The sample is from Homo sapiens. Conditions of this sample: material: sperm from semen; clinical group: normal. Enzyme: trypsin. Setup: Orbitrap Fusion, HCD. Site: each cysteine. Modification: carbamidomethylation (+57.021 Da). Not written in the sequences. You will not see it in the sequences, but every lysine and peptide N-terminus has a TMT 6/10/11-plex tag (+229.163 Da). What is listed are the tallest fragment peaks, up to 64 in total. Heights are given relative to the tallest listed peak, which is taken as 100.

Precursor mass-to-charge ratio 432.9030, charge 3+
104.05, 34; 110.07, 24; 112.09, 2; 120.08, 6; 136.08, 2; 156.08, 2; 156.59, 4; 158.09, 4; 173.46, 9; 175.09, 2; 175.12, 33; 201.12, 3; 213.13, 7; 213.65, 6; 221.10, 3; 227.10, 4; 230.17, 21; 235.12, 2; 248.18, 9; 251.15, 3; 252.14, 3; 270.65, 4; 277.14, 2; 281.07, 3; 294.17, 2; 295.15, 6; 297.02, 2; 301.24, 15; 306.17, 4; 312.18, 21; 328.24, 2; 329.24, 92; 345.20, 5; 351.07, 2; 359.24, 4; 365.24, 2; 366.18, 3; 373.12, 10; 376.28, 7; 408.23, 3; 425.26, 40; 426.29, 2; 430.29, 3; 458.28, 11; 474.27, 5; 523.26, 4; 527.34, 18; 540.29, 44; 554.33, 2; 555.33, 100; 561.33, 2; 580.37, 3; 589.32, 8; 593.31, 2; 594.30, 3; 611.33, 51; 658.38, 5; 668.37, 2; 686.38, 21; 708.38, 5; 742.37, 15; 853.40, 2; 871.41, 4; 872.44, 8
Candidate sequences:
1. VPEMADLHR: 0.99
PTMs: only the fixed ones; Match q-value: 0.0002; Protein's organism: Homo sapiens; Neutral mass: 1295.687 Da
Peak labels:
- imm M, 104.05
- imm H, 110.07
- imm R-NH3, 112.09
- y2++, 156.59
- y1-NH3, 158.09
- y1, 175.12
- y3++, 213.13
- internal PE, 227.10
- intact tag, 230.17
- internal LH, 251.15
- y4++, 270.65
- y2-H2O, 294.17
- y2-NH3, 295.15
- a1, 301.24
- y5++, 306.17
- y2, 312.18
- b1, 329.24
- internal DLH, 366.18
- y3-NH3, 408.23
- y3, 425.26
- b2, 426.29
- y4-NH3, 523.26
- a3, 527.34
- y4, 540.29
- b3, 555.33
- y5-H2O, 593.31
- y5-NH3, 594.30
- y5, 611.33
- a4, 658.38
- b4-H2O, 668.37
- b4, 686.38
- y6, 742.37
- y7-H2O, 853.40
- y7, 871.41
- b6, 872.44